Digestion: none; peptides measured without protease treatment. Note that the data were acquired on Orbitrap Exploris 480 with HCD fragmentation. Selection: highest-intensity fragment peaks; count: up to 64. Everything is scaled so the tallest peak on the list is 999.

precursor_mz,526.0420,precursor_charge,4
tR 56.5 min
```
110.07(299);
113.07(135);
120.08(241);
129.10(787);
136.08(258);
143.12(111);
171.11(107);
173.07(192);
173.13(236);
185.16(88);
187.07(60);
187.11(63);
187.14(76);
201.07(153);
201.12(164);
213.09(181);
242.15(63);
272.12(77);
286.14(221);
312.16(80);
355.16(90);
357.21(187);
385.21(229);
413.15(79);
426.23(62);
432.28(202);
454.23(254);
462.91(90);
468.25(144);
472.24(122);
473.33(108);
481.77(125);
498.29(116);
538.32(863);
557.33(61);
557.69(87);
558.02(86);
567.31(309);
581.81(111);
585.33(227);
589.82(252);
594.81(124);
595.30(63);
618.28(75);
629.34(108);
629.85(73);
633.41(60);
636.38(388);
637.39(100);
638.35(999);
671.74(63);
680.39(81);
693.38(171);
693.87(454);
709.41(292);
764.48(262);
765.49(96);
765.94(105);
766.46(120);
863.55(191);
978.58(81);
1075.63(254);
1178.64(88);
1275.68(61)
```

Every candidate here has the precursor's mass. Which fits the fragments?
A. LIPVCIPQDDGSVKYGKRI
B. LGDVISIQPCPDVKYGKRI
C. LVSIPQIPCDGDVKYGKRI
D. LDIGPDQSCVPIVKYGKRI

B fits best.

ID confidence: very strong
Fragment matches:
- immonium Y, 136.08
- a_2, 143.12
- b_2, 171.11
- int. PC-CO, 173.07
- int. IS-CO, 173.13
- int. PC, 201.07
- int. IS, 201.12
- int. PD, 213.09
- int. IQ, 242.15
- int. GDV, 272.12
- b_3, 286.14
- int. PDV, 312.16
- a_4, 357.21
- b_4, 385.21
- int. PCPD, 413.15
- int. SIQP, 426.23
- y_7++, 432.28
- b_5, 498.29
- y_9++, 538.32
- b_6-H2O, 567.31
- b_6, 585.33
- y_10++, 589.82
- y_11-H2O++, 629.34
- y_5, 636.38
- y_11++, 638.35
- b_7-H2O, 680.39
- y_12-H2O++, 693.38
- y_12-NH3++, 693.87
- y_6, 764.48
- y_7, 863.55
- y_8, 978.58
- y_9, 1075.63
- y_10, 1178.64
- y_11, 1275.68